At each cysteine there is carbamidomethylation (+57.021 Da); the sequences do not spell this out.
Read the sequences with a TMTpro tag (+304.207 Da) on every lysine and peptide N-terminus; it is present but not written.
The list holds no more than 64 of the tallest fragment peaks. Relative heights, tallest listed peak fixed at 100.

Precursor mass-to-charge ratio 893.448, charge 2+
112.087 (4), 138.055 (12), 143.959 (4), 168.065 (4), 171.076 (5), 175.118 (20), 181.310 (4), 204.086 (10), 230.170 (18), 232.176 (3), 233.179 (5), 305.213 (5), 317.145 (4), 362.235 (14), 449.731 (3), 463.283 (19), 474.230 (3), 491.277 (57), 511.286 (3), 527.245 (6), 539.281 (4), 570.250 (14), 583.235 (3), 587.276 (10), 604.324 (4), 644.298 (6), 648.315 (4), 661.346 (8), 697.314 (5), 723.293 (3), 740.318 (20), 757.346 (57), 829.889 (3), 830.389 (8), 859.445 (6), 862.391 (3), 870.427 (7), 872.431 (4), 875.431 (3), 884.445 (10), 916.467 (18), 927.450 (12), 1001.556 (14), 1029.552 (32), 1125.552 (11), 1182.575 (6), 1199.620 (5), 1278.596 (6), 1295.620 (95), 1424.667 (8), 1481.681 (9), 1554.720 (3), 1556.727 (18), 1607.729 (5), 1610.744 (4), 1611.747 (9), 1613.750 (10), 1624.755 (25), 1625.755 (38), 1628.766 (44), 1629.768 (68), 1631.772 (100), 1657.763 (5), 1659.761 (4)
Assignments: 112.087 = R-NH3 immonium | 171.076 = P[+15.9949]G internal | 175.118 = y1+ | 305.213 = cleaved tag | 362.235 = b1+ | 463.283 = a2+ | 474.230 = y4+ | 491.277 = b2+ | 539.281 = P[+15.9949]GPTGL internal | 570.250 = y5-NH3+ | 583.235 = P[+15.9949]GP[+15.9949]P[+15.9949]GE internal | 587.276 = y5+ | 604.324 = b3+ | 644.298 = y6+ | 648.315 = y13++ | 661.346 = b4+ | 740.318 = y7-NH3+ | 757.346 = y7+ | 859.445 = b6+ | 870.427 = y8+ | 884.445 = precursor-H2O++ | 916.467 = b7+ | 927.450 = y9+ | 1001.556 = a8+ | 1029.552 = b8+ | 1125.552 = y11+ | 1182.575 = y12+ | 1199.620 = b10+ | 1278.596 = y13-NH3+ | 1295.620 = y13+ | 1424.667 = y14+
Best match: GEP[+15.9949]GPTGLP[+15.9949]GP[+15.9949]P[+15.9949]GER [75%]
Neutral mass: 1784.881 Da

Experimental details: The analysed material came from Homo sapiens. Digested with trypsin. MS2 spectra: HCD, acquired on Orbitrap Exploris 480.